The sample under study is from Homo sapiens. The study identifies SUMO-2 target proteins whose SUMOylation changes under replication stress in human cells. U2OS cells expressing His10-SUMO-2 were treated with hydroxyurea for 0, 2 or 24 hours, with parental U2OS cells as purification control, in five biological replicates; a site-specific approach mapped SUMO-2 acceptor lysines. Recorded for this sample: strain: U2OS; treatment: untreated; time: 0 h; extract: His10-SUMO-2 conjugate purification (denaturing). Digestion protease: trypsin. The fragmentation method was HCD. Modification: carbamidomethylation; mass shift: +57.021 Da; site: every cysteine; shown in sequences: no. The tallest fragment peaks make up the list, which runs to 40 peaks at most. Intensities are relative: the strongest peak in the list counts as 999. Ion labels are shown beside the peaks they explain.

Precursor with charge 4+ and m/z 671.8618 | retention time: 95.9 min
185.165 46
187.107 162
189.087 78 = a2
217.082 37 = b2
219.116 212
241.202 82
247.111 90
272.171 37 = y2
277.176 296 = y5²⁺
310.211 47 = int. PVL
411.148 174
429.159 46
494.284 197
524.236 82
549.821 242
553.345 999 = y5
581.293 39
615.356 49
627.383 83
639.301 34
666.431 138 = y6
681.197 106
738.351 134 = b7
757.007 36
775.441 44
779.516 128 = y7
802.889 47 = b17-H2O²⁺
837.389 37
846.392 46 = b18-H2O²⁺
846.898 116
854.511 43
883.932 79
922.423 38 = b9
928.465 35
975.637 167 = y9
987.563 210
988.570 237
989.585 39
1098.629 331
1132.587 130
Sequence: DTPTSHVPSGPLSSSATSPVLLPALPR - fairly confident
Mods: none; Formula: C118H194N32O39; Monoisotopic mass: 2683.4181 Da; Precursor mass error: -0.0 ppm; Explained intensity: 42%; Cleavages seen: 8 of 26